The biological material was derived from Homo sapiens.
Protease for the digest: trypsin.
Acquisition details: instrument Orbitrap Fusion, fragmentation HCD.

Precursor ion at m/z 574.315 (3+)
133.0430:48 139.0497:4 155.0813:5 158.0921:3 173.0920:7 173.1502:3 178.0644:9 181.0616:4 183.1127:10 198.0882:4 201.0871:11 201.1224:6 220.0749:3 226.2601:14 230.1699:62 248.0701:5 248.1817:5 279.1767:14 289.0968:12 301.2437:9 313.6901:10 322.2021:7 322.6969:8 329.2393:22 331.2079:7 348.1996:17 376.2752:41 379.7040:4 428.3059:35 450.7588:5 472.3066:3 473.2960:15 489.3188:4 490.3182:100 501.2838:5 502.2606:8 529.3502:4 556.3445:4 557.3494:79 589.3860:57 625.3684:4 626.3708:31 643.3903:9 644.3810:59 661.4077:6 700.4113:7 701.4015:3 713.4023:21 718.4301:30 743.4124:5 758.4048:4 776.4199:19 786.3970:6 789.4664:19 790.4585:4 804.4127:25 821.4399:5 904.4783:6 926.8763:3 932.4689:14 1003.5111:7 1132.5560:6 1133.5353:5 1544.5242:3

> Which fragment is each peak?
133.0430,immonium C(cam)
173.0920,AE-CO internal
201.0871,AE internal
220.0749,SC[+57.0215]-CO internal
230.1699,whole tag
248.0701,SC[+57.0215] internal
289.0968,C[+57.0215]Q internal
301.2437,a1
329.2393,b1
376.2752,y1
428.3059,b2
472.3066,y2-H2O
473.2960,y2-NH3
490.3182,y2
529.3502,a3
557.3494,b3
589.3860,y3
626.3708,b4-H2O
644.3810,b4
701.4015,y4-NH3
718.4301,y4
776.4199,a5
786.3970,b5-H2O
789.4664,y5
804.4127,b5
904.4783,a6
932.4689,b6
1003.5111,b7
1132.5560,b8

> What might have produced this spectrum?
{"[+229.1629]-VVESC[+57.0215]QAEVNK[+229.1629]": "very high"}

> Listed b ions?
b1, b2, b3, b4, b5, b6, b7 and b8.

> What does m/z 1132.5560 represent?
Ion b8 is the peak at m/z 1132.5560: the first 8 residues (VVESCQAE), charge 1+.

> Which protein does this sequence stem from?
BRISC complex subunit Abraxas 2 (ABRAXAS2, Q15018), residues 233 to 243.

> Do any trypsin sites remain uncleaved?
Count: 0.